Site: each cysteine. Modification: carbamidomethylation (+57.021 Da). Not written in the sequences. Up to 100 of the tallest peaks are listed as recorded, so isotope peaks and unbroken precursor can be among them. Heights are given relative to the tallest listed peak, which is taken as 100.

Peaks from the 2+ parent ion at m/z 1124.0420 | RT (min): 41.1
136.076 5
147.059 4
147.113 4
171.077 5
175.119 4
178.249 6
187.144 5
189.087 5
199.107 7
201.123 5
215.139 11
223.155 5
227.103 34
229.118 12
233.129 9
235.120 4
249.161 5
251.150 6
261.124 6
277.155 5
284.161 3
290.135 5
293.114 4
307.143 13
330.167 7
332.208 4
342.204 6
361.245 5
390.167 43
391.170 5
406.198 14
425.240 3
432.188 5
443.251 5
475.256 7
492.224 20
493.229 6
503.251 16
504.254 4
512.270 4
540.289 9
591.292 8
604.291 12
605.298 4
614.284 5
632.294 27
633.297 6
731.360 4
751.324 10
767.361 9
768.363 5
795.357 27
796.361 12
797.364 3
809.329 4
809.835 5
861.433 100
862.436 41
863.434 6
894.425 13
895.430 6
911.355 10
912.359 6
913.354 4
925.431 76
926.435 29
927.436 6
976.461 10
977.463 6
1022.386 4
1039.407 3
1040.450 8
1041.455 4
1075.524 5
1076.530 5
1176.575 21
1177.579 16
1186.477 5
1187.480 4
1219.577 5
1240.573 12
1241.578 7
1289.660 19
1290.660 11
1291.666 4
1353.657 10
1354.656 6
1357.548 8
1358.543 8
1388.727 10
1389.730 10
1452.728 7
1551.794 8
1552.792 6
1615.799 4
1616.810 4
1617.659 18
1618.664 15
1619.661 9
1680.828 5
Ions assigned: 136.076 Y immonium, 175.119 y1, 199.107 a2, 227.103 b2, 390.167 b3, 391.170 b3 isotope, 406.198 internal-EYL, 475.256 a4, 503.251 b4, 504.254 b4 isotope, 540.289 y5-CH4SO, 604.291 y5, 605.298 y5 isotope, 614.284 b5-H2O, 632.294 b5, 633.297 b5 isotope, 767.361 a6, 768.363 a6 isotope, 795.357 b6, 796.361 b6 isotope, 797.364 b6 2nd isotope, 861.433 y8-CH4SO, 862.436 y8-CH4SO isotope, 863.434 y8-CH4SO 2nd isotope, 894.425 b7, 895.430 b7 isotope, 925.431 y8, 926.435 y8 isotope, 927.436 y8 2nd isotope, 976.461 y9-CH4SO, 977.463 y9-CH4SO isotope, 1040.450 y9, 1041.455 y9 isotope, 1075.524 y18^2+, 1176.575 y11-CH4SO, 1177.579 y11-CH4SO isotope, 1240.573 y11, 1241.578 y11 isotope, 1289.660 y12-CH4SO, 1290.660 y12-CH4SO isotope, 1291.666 y12-CH4SO 2nd isotope, 1353.657 y12, 1354.656 y12 isotope, 1388.727 y13-CH4SO, 1389.730 y13-CH4SO isotope, 1452.728 y13, 1551.794 y14-CH4SO, 1552.792 y14-CH4SO isotope, 1615.799 y14, 1616.810 y14 isotope, 1680.828 y15-CH4SO
Best hit: PEYLEYVITVDPHSPNM(+15.99)AR
Confidence: very strong
Modifications: oxidation on M17
Formula: C100H151N25O32S
Calculated monoisotopic mass: 2246.0678 Da
Backbone bonds with an ion: 12 of 18
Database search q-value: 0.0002
Order not shown by the fragments: T9-V10, P12-S14, P15-A18

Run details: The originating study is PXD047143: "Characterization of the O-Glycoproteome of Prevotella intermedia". Sample: Prevotella intermedia ATCC 25611 = DSM 20706. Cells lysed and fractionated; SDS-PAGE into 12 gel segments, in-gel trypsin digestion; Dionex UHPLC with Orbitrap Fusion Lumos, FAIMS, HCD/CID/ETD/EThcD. Conditions of this sample: strain: ATCC 25611. Proteins were subjected to digestion with trypsin. Mass spectrometer: Orbitrap Fusion Lumos.